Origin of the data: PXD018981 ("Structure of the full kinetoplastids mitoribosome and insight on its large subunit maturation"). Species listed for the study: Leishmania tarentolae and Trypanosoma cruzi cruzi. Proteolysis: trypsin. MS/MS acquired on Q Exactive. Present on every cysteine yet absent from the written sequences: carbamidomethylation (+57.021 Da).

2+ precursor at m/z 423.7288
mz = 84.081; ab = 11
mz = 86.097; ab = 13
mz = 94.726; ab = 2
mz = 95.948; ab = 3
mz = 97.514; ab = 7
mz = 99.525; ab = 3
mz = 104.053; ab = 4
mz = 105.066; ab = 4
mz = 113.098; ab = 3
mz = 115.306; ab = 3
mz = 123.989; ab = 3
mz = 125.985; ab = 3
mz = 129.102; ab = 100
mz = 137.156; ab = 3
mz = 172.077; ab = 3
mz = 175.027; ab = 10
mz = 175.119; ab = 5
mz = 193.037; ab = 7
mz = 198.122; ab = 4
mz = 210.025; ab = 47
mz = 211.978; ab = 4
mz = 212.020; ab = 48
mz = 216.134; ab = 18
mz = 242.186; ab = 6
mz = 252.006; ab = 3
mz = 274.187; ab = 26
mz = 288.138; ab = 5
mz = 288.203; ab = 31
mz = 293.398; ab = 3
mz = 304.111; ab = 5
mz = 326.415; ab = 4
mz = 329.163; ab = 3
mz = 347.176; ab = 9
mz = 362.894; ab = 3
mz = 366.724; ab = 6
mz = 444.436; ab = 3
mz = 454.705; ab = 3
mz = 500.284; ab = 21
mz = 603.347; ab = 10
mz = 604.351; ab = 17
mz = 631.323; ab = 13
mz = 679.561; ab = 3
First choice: SKMPDLR
Match probability: 90%
Not ruled out: nothing close
Modified residues: none
Theoretical neutral mass: 845.4429 Da
Precursor mass error: +0.1 ppm
Intensity explained: 28%
Bond coverage: 4 of 6
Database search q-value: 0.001
Explained peaks:
mz,ion
288.203,y2
500.284,y4
216.134,b2
86.097,imm(L/I)
631.323,y5
84.081,imm(K-NH3)
347.176,b3
175.119,y1
104.053,imm(M)
198.122,b2-H2O
329.163,b3-H2O